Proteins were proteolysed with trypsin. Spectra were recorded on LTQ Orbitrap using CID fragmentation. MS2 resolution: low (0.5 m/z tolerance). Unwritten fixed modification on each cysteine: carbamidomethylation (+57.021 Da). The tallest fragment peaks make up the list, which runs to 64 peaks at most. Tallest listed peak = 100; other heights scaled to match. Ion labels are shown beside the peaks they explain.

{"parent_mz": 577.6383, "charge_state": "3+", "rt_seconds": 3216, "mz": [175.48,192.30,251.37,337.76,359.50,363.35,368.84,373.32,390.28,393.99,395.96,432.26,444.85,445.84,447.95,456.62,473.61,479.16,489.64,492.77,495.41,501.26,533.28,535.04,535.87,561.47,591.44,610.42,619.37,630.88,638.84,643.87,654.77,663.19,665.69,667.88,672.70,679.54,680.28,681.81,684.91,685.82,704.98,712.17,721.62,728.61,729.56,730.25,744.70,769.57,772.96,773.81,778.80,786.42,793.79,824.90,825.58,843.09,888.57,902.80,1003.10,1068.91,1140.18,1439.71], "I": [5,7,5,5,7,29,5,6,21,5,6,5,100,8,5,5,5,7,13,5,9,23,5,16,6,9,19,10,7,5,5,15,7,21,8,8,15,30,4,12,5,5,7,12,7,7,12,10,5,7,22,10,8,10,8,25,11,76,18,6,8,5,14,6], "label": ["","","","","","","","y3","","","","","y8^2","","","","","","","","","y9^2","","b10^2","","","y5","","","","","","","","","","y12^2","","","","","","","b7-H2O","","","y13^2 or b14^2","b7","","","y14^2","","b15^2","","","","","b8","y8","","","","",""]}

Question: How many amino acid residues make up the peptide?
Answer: 16 residues in total.

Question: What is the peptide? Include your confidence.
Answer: GESLDDLLPEAFAVVR (very strong, 99%)